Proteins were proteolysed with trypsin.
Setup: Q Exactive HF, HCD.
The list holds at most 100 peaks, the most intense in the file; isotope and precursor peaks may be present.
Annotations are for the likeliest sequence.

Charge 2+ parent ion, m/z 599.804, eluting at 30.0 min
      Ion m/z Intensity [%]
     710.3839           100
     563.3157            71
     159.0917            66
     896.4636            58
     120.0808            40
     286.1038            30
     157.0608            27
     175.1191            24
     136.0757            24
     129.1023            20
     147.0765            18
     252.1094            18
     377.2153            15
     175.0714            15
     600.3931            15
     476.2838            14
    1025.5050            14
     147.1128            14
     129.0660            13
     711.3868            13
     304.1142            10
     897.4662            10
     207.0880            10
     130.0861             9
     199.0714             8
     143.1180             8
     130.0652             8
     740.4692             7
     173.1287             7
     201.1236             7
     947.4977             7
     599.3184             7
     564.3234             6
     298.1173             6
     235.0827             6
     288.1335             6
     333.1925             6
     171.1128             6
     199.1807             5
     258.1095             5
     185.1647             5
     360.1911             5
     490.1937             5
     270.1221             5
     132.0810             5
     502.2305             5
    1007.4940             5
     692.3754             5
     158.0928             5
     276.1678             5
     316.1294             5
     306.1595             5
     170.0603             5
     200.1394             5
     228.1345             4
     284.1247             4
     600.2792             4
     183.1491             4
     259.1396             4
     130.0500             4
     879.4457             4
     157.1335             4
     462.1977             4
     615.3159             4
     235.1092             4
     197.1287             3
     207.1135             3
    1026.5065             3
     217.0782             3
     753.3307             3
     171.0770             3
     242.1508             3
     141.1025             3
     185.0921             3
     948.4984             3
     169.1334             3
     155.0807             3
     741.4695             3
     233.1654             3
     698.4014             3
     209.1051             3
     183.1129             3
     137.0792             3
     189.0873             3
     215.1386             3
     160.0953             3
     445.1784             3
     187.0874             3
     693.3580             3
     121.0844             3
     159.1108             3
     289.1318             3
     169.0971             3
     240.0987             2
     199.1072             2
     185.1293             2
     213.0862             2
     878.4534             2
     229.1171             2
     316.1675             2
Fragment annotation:
147.1128 → y1+
333.1925 → y2+
947.4977 → y8+
252.1094 → b2+
753.3307 → b7+
129.1023 → y1-H2O+
130.0861 → y1-NH3+
316.1675 → y2-NH3+
235.0827 → b2-NH3+
120.0808 → immonium F
159.0917 → immonium W
121.0844 → immonium F isotope
160.0953 → immonium W isotope
948.4984 → y8+ isotope
Candidate peptides:
1) HNPADFALWK: confident
Modifications: none | Molecular formula: C57H79N15O14 | Calculated mass: 1197.5931 Da | Intensity explained: 21% | Bonds covered: 4 of 9 | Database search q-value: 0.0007 | Observed mass: 1197.593 Da | Order not fixed by the main ion series: H1-N2, P3-A7